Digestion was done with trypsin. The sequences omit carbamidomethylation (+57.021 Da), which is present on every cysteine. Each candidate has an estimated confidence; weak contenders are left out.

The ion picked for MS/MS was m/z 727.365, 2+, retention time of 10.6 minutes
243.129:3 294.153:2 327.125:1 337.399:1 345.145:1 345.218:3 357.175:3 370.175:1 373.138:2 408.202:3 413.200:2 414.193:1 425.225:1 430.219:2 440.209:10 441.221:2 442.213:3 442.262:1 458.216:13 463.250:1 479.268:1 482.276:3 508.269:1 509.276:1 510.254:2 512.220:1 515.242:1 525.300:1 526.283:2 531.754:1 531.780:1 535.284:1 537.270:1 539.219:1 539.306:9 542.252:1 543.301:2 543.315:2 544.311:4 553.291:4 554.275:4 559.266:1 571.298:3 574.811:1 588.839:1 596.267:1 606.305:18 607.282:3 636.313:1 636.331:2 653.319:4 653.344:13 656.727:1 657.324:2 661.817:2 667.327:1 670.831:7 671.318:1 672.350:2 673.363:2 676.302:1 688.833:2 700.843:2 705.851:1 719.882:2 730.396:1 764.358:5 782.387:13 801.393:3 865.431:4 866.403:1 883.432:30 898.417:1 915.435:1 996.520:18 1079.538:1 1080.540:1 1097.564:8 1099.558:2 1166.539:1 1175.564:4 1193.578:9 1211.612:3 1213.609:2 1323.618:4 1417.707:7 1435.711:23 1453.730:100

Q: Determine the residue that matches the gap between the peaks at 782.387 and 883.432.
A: The peaks are 101.045 apart, matching threonine (T) with residue mass 101.048.

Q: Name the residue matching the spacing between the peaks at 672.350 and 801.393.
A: The separation is 129.043, consistent with glutamate (E) at residue mass 129.043.

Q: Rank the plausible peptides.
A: LENTLTENGHVAR (0.99)

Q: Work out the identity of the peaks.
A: 1453.730 precursor; 883.432 y8; 996.520 y9; 606.305 y11++; 458.216 b4; 653.344 y6; 782.387 y7; 440.209 b4-H2O; 1193.578 y11-H2O; 539.306 y5; 1097.564 y10; 670.831 y12++; 1323.618 y12-NH3; 865.431 y8-H2O; 554.275 b5-NH3; 553.291 b5-H2O; 243.129 b2; 571.298 b5; 442.213 y8++; 801.393 b7; 1211.612 y11; 357.175 b3; 345.218 y3; 482.276 y4; 672.350 b6; 661.817 y12-H2O++; 294.153 internal GHV; 636.313 y6-NH3; 866.403 y8-NH3; 898.417 b8-NH3; 1080.540 y10-NH3; 1079.538 y10-H2O; 915.435 b8

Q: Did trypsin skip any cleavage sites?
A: The peptide contains none.

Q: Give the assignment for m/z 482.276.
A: The ion y4 accounts for m/z 482.276: the last 4 residues (HVAR), charge 1+.

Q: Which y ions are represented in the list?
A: y3, y4, y5, y6, y7, y8, y9, y10, y11 and y12.

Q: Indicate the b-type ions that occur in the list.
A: b2, b3, b4, b5, b6, b7 and b8.